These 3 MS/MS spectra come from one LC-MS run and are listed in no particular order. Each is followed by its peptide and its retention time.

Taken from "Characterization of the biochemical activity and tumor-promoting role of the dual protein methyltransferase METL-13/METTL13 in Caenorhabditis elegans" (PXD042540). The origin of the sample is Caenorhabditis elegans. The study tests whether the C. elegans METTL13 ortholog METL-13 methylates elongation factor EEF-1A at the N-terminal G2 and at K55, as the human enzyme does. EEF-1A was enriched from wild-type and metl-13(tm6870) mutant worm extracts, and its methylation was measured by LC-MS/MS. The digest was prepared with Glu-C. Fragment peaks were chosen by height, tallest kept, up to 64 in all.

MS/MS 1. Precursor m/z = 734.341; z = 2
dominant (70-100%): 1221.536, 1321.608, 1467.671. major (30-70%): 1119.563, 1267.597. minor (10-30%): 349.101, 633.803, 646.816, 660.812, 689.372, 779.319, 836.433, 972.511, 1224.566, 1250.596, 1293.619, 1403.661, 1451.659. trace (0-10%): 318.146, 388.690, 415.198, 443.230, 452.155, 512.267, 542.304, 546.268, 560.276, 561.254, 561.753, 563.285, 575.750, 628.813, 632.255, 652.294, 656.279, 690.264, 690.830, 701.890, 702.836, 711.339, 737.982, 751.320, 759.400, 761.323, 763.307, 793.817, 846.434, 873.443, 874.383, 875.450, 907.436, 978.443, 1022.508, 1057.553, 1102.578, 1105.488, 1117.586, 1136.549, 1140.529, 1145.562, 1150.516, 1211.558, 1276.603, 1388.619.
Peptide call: SNM[+15.9949]PWFKGWAVE, probability 0.99
Peak labels: 560.276 [y9(2+)], 575.750 [b9(2+)], 632.255 [b5], 633.803 [y10(2+)], 652.294 [b11-NH3(2+)], 660.812 [b11(2+)], 689.372 [y6], 690.830 [y11(2+)], 751.320 [a6], 779.319 [b6], 836.433 [y7], 1022.508 [y8], 1119.563 [y9], 1150.516 [b9], 1221.536 [b10], 1467.671 [precursor]
RT: 19.4 min

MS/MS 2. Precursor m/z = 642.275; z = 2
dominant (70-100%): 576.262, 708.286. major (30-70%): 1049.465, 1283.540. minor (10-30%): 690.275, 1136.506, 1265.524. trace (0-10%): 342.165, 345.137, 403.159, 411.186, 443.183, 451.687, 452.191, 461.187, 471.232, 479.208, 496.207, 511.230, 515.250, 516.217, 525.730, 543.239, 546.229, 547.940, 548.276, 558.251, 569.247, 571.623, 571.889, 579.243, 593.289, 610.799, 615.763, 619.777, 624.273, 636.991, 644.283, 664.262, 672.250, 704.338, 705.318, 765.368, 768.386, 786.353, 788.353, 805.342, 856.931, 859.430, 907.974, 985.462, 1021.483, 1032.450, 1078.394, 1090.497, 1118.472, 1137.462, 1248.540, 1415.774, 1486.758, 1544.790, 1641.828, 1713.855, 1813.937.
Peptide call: KM[+15.9949]DSTEPPFSE, probability 0.99
Peak labels: 443.183 [b8-NH3(2+)], 479.208 [y4], 515.250 [b5-CH4SO], 558.251 [y5-H2O], 576.262 [y5], 579.243 [b5], 690.275 [b6-H2O], 705.318 [y6], 708.286 [b6], 788.353 [y7-H2O], 805.342 [b7], 985.462 [b9-CH4SO], 1032.450 [b9-NH3], 1049.465 [b9], 1118.472 [b10-H2O], 1136.506 [b10], 1137.462 [y10-H2O], 1283.540 [precursor]
RT: 13.1 min

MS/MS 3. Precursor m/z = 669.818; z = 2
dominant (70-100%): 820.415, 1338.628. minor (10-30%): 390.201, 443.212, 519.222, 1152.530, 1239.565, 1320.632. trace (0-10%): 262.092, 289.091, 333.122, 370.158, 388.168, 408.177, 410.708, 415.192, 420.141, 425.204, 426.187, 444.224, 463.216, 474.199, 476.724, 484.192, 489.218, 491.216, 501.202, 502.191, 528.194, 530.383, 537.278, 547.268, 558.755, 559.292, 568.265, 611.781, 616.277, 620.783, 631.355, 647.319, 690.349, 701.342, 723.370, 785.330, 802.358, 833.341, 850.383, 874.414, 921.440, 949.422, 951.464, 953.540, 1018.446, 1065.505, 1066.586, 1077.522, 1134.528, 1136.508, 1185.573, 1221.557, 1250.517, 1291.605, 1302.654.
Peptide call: VSSNMPWFKGW, probability 0.99
Peak labels: 333.122 [int(SNM)], 410.708 [y6(2+)], 502.191 [b5-NH3], 519.222 [b5], 537.278 [y4], 568.265 [y9-NH3(2+)], 611.781 [y10-NH3(2+)], 616.277 [b6], 723.370 [y5], 785.330 [b7-NH3], 802.358 [b7], 820.415 [y6], 949.422 [b8], 951.464 [y7], 1065.505 [y8], 1077.522 [b9], 1134.528 [b10], 1152.530 [y9], 1221.557 [y10-H2O], 1239.565 [y10], 1338.628 [precursor]
RT: 20.6 min